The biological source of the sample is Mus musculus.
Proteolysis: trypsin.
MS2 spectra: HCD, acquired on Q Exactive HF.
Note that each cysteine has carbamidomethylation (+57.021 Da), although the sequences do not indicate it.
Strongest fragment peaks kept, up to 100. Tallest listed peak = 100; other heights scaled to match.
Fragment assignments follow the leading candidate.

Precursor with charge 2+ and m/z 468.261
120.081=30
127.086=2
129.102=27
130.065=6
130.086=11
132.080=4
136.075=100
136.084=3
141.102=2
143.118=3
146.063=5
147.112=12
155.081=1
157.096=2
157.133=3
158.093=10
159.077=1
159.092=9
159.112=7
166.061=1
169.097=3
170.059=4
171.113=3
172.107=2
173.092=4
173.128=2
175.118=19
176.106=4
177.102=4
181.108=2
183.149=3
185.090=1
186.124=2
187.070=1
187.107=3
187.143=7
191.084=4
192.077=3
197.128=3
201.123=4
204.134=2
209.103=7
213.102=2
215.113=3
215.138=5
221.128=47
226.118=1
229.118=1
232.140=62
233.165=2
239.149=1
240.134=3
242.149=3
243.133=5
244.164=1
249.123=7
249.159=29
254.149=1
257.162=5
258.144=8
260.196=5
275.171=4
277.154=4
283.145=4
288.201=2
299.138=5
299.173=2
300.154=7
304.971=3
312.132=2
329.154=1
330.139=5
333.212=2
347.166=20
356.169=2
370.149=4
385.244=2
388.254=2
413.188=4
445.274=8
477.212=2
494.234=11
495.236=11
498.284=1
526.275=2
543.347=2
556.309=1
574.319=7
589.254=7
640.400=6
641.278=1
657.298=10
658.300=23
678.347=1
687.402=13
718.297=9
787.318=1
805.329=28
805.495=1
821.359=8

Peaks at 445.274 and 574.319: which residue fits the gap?
The peaks are 129.045 apart, matching glutamate (E) with residue mass 129.043.

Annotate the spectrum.
y_1 +K = 147.112 | y_2 +Q = 275.171 | y_3 +L = 388.254 | y_4 +G = 445.274 | y_5 +E = 574.319 | y_6 +L = 687.402 | b_2 +TF = 249.123 | y_1-18 = 129.102 | y_1-17 = 130.086 | y_2-18 = 257.162 | y_2-17 = 258.144 | y_5-18 = 556.309 | a_2 = 221.128 | int. GLQ = 299.173 | int. LEG = 300.154 | Imm-F = 120.081

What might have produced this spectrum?
#1 TFLEGLQK - very high

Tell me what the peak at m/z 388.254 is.
Assignment for m/z 388.254: y_3, i.e. the last 3 residues (LQK), charge 1+.

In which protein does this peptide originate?
RecQ-mediated genome instability protein 1 (Rmi1, Q9D4G9), residues 564 to 571.

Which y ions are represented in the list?
y1, y2, y3, y4, y5 and y6.

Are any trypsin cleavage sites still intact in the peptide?
Zero.